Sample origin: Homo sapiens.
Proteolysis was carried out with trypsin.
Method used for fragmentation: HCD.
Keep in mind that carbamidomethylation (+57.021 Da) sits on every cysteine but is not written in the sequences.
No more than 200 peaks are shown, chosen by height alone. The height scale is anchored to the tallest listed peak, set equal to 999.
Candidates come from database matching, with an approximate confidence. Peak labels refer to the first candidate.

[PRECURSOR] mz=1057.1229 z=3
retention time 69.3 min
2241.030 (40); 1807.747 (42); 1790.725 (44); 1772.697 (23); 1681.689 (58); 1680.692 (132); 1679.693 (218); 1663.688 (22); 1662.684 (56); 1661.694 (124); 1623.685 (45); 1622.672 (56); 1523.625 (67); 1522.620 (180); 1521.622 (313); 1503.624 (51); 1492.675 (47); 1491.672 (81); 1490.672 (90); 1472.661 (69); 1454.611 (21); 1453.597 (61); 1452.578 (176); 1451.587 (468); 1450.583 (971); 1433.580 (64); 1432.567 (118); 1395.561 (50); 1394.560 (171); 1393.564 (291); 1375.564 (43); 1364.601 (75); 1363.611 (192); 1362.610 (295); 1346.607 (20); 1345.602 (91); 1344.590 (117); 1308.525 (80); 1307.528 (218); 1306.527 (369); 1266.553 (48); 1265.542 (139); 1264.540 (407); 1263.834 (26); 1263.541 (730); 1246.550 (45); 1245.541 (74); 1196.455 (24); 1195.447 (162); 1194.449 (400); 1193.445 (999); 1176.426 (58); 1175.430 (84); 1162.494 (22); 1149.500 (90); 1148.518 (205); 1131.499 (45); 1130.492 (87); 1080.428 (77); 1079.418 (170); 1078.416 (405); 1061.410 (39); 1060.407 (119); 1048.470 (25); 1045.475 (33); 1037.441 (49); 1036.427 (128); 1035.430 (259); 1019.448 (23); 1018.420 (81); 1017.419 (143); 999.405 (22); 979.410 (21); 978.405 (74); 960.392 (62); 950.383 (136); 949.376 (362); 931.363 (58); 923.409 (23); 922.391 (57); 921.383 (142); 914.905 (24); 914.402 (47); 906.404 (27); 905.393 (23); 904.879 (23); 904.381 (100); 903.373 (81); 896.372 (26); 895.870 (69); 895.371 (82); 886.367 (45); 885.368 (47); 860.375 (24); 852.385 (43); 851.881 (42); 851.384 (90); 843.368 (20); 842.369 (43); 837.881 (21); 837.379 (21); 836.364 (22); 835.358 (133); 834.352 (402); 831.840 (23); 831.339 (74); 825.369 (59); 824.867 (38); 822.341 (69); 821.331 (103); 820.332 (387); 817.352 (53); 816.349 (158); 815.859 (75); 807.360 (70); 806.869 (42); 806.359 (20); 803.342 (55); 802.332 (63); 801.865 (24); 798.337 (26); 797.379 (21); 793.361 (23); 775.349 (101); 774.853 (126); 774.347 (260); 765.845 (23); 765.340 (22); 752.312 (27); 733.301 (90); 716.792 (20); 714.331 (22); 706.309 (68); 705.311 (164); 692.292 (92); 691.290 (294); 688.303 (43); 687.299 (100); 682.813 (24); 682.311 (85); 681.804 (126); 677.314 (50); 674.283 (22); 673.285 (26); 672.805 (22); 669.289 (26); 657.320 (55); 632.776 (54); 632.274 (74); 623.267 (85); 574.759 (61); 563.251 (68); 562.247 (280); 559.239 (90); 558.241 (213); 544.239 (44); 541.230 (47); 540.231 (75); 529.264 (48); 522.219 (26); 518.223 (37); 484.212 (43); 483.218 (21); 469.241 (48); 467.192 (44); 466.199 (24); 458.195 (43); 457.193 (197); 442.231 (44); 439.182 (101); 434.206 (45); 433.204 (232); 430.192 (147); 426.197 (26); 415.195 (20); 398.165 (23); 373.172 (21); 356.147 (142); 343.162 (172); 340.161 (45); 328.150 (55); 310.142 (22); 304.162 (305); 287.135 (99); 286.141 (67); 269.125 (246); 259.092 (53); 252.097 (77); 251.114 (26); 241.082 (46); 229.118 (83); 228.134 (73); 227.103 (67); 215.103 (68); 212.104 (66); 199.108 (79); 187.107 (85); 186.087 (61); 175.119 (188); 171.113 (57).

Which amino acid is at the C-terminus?
R (arginine).

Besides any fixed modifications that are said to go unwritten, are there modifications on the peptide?
No, nothing to report.

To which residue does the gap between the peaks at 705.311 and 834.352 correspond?
The gap comes to 129.041. The residue that fits is glutamate (E), residue mass 129.043.

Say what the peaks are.
| m/z | ion |
|---|---|
| 171.113 | a(2) |
| 175.119 | y(1) |
| 186.087 | internal-QG |
| 187.107 | internal-DV-CO |
| 199.108 | b(2) |
| 215.103 | internal-DV |
| 227.103 | internal-PE |
| 228.134 | internal-VQ |
| 229.118 | internal-LD |
| 241.082 | internal-EE-H2O |
| 259.092 | internal-EE |
| 286.141 | internal-GLD |
| 287.135 | y(2)-NH3 |
| 304.162 | y(2) |
| 310.142 | b(3)-H2O |
| 328.150 | b(3) |
| 343.162 | internal-DVQ |
| 356.147 | internal-PEE |
| 373.172 | internal-GSLD |
| 415.195 | y(3)-H2O |
| 433.204 | y(3) |
| 434.206 | y(3) isotope |
| 439.182 | b(4)-H2O |
| 457.193 | b(4) |
| 458.195 | b(4) isotope |
| 540.231 | b(5)-H2O |
| 541.230 | b(5)-H2O isotope |
| 544.239 | y(4)-H2O |
| 558.241 | b(5) |
| 562.247 | y(4) |
| 563.251 | y(4) isotope |
| 673.285 | y(5)-H2O |
| 674.283 | y(5)-H2O isotope |
| 677.314 | a(6) |
| 687.299 | b(6)-H2O |
| 688.303 | b(6)-H2O isotope |
| 691.290 | y(5) |
| 692.292 | y(5) isotope |
| 705.311 | b(6) |
| 706.309 | b(6) isotope |
| 716.792 | y(12)-H2O(2+) |
| 733.301 | internal-PEETFE |
| 752.312 | y(13)-H2O(2+) |
| 806.359 | a(7) |
| 816.349 | b(7)-H2O |
| 817.352 | b(7)-H2O isotope |
| 820.332 | y(6) |
| 821.331 | y(6) isotope |
| 822.341 | y(6) 2nd isotope |
| 831.339 | y(15)-H2O(2+) |
| 831.840 | y(15)-H2O(2+) isotope |
| 834.352 | b(7) |
| 835.358 | b(7) isotope |
| 836.364 | b(7) 2nd isotope |
| 895.371 | y(16)-H2O(2+) |
| 895.870 | y(16)-H2O(2+) isotope |
| 896.372 | y(16)-H2O(2+) 2nd isotope |
| 903.373 | b(8)-H2O |
| 904.381 | y(16)(2+) |
| 904.879 | y(16)(2+) isotope |
| 921.383 | b(8) |
| 922.391 | b(8) isotope |
| 931.363 | y(7)-H2O |
| 949.376 | y(7) |
| 950.383 | y(7) isotope |
| 960.392 | b(9)-H2O |
| 978.405 | b(9) |
| 979.410 | b(9) isotope |
| 1017.419 | b(10)-H2O |
| 1018.420 | b(10)-H2O isotope |
| 1035.430 | b(10) |
| 1036.427 | b(10) isotope |
| 1060.407 | y(8)-H2O |
| 1061.410 | y(8)-H2O isotope |
| 1078.416 | y(8) |
| 1079.418 | y(8) isotope |
| 1080.428 | y(8) 2nd isotope |
| 1130.492 | b(11)-H2O |
| 1131.499 | b(11)-H2O isotope |
| 1148.518 | b(11) |
| 1175.430 | y(9)-H2O |
| 1176.426 | y(9)-H2O isotope |
| 1193.445 | y(9) |
| 1194.449 | y(9) isotope |
| 1195.447 | y(9) 2nd isotope |
| 1196.455 | y(9) 3rd isotope |
| 1263.541 | b(12) |
| 1264.540 | b(12) isotope |
| 1265.542 | b(12) 2nd isotope |
| 1266.553 | b(12) 3rd isotope |
| 1306.527 | y(10) |
| 1307.528 | y(10) isotope |
| 1308.525 | y(10) 2nd isotope |
| 1344.590 | b(13)-H2O |
| 1345.602 | b(13)-H2O isotope |
| 1346.607 | b(13)-H2O 2nd isotope |
| 1362.610 | b(13) |
| 1363.611 | b(13) isotope |
| 1393.564 | y(11) |
| 1394.560 | y(11) isotope |
| 1395.561 | y(11) 2nd isotope |
| 1432.567 | y(12)-H2O |
| 1433.580 | y(12)-H2O isotope |
| 1450.583 | y(12) |
| 1451.587 | y(12) isotope |
| 1472.661 | b(14)-H2O |
| 1490.672 | b(14) |
| 1491.672 | b(14) isotope |
| 1492.675 | b(14) 2nd isotope |
| 1521.622 | y(13) |
| 1522.620 | y(13) isotope |
| 1523.625 | y(13) 2nd isotope |
| 1622.672 | y(14) |
| 1623.685 | y(14) isotope |
| 1679.693 | y(15) |
| 1680.692 | y(15) isotope |
| 1681.689 | y(15) 2nd isotope |
| 1790.725 | y(16)-NH3 |
| 1807.747 | y(16) |

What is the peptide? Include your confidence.
TPEETFESGGLDVQGTAGSLDEEEEEEER (confidence 99%)

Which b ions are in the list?
b2, b3, b4, b5, b6, b7, b8, b9, b10, b11, b12, b13 and b14.

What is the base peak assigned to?
The ion y(9) accounts for m/z 1193.445: the last 9 residues (DEEEEEEER), charge 1+.